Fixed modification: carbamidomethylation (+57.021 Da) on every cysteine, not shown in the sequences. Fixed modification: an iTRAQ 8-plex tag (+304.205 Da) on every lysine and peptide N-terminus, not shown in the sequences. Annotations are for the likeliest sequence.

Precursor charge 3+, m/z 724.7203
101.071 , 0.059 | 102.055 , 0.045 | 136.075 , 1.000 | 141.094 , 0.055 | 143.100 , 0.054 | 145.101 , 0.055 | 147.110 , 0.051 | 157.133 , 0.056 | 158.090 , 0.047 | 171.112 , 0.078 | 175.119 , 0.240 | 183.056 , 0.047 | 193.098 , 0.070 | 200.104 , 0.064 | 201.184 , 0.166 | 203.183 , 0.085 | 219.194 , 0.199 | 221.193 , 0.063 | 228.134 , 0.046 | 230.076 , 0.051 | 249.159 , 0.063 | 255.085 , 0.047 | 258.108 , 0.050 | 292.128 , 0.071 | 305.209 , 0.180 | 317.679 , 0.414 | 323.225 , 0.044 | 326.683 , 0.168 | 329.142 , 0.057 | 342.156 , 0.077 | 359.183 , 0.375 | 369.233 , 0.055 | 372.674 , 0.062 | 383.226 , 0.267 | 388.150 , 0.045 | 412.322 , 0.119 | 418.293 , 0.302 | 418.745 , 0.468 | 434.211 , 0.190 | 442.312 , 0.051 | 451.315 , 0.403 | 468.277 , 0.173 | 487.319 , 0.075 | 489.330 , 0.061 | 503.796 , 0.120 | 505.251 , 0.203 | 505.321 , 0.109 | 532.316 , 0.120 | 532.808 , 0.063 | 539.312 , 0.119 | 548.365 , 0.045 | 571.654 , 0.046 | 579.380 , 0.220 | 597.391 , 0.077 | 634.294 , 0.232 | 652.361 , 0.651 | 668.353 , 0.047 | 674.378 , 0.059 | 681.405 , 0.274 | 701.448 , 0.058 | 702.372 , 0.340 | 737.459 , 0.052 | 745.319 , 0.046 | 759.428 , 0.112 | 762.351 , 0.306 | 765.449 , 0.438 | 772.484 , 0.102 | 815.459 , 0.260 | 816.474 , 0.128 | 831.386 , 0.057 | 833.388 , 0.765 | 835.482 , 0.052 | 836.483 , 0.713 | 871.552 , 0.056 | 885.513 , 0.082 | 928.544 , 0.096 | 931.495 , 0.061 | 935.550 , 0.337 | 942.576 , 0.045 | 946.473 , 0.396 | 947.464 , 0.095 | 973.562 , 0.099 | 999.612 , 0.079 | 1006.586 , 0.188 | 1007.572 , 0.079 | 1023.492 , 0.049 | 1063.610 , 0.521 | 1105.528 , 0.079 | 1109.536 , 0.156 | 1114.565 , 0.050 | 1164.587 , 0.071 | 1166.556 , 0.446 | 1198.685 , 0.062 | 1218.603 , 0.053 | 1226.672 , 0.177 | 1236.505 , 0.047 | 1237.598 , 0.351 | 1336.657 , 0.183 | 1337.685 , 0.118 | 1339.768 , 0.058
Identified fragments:
* 101.071 = Imm-Q
* 102.055 = Imm-E
* 136.075 = Imm-Y
* 158.090 = y(1)-NH3
* 171.112 = internal AV
* 175.119 = y(1)
* 200.104 = internal AQ
* 228.134 = internal VAG
* 258.108 = internal QE
* 292.128 = internal AGY
* 329.142 = internal AQE
* 359.183 = y(2)-H2O
* 372.674 = y(6)-H2O^2+
* 418.293 = b(1)
* 434.211 = y(3)
* 487.319 = b(2)-H2O
* 505.251 = y(4)
* 505.321 = b(2)
* 634.294 = y(5)
* 652.361 = b(3)
* 701.448 = b(4)-CH4SO
* 745.319 = y(6)-NH3
* 762.351 = y(6)
* 765.449 = b(4)
* 772.484 = b(5)-CH4SO
* 833.388 = y(7)
* 836.483 = b(5)
* 871.552 = b(6)-CH4SO
* 935.550 = b(6)
* 946.473 = y(8)
* 999.612 = b(8)-CH4SO
* 1006.586 = b(7)
* 1063.610 = b(8)
* 1109.536 = y(9)
* 1166.556 = y(10)
* 1198.685 = a(9)
* 1226.672 = b(9)
* 1237.598 = y(11)
* 1336.657 = y(12)
* 1339.768 = b(10)
Candidates, best first:
- ISM[+15.9949]LAVAGYLAQEAGW[+15.9949]R (fair, 75%)
- something else (speculative, 25%)

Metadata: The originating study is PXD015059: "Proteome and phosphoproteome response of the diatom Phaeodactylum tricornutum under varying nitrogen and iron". The sample was sourced from Phaeodactylum tricornutum. Experimental condition: material: cells. The protease used was trypsin. Measurements were performed with LTQ Orbitrap Velos as the instrument.